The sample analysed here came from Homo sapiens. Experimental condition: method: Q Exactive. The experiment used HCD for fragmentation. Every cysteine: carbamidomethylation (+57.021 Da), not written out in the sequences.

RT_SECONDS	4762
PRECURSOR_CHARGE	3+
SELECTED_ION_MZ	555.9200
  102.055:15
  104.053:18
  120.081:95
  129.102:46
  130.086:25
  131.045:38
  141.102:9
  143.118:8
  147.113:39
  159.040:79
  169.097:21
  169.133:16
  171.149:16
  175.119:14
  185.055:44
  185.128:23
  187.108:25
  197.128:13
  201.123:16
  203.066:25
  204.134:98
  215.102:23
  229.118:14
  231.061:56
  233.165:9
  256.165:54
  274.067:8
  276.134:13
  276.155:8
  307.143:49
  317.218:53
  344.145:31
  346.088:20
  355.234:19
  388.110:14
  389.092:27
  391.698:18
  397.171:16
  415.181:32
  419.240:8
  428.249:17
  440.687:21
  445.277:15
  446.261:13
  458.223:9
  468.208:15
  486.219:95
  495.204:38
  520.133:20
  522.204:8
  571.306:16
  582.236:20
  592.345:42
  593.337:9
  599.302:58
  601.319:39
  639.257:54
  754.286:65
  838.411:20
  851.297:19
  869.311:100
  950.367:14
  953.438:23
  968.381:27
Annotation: 147.113 is y1 +K, 307.143 is y2 +C, 495.204 is y4 +GM, 582.236 is y5 +S, 639.257 is y6 +G, 754.286 is y7 +N(+0.98), 869.311 is y8 +D, 968.381 is y9 +V, 231.061 is b2 +DD, 344.145 is b3 +I, 415.181 is b4 +A, 486.219 is b5 +A, 599.302 is b6 +L, 129.102 is y1-H2O, 130.086 is y1-NH3, 851.297 is y8-H2O, 950.367 is y9-H2O, 397.171 is b4-H2O, 468.208 is b5-H2O, 203.066 is a2, 458.223 is a5, 571.306 is a6, 185.128 is internal IA, 187.108 is internal VD-CO, 201.123 is internal DI-CO, 215.102 is internal VD, 229.118 is internal DI, 256.165 is internal IAA, 355.234 is internal AALV, 104.053 is immonium M
Plausible peptides:
1. DDIAALVVDN(+0.98)GSGMCK [99%]
Modified residues: deamidation on N10 | Mass error: -0.2 ppm | Protein match: Actin, cytoplasmic 1 (ACTB, P60709) | Residues: 3-18 | Precursor neutral mass: 1664.738 Da | Order not shown by the fragments: G13-M14